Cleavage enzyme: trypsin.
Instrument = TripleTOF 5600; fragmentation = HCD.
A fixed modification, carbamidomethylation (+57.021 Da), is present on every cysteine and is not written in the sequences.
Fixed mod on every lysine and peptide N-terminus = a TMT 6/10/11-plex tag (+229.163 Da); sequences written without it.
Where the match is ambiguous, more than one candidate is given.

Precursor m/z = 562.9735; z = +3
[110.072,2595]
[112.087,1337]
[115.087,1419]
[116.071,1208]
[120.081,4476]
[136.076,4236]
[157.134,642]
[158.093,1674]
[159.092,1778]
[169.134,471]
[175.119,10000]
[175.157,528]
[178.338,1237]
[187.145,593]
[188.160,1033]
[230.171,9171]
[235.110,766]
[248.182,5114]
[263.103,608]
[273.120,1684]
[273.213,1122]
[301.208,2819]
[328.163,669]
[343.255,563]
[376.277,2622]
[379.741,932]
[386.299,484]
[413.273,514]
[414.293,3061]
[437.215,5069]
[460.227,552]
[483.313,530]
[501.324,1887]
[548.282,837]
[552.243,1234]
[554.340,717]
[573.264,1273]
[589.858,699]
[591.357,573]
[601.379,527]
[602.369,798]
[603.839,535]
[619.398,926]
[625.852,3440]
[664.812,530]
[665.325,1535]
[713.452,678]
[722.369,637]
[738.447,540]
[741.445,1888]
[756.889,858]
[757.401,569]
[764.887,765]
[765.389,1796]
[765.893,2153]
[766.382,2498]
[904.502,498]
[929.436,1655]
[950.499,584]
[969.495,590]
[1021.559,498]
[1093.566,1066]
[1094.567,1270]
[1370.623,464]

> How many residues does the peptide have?
Peptide length = 12 residues.

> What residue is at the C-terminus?
Arginine (R)

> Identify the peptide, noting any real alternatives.
AISTRYTLDFDR
Match probability: 0.99

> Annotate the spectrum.
175.119 [y1], 230.171 [tag ion], 437.215 [y3], 120.081 [immonium F], 136.076 [immonium Y], 625.852 [b9²⁺], 414.293 [b2], 301.208 [b1], 766.382 [y6], 741.445 [b5-NH3], 501.324 [b3], 273.120 [y2-NH3], 158.093 [y1-NH3], 929.436 [y7], 665.325 [y5], 112.087 [immonium R-NH3], 552.243 [y4], 273.213 [a1], 379.741 [b5²⁺], 602.369 [b4], 235.110 [internal DF-CO], 263.103 [internal DF], 483.313 [b3-H2O], 386.299 [a2]

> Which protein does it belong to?
Aggrecan core protein (ACAN, P16112), residues 159 to 170.

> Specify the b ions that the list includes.
b1, b2, b3, b4, b5 and b9.

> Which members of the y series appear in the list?
y1, y3, y4, y5, y6 and y7.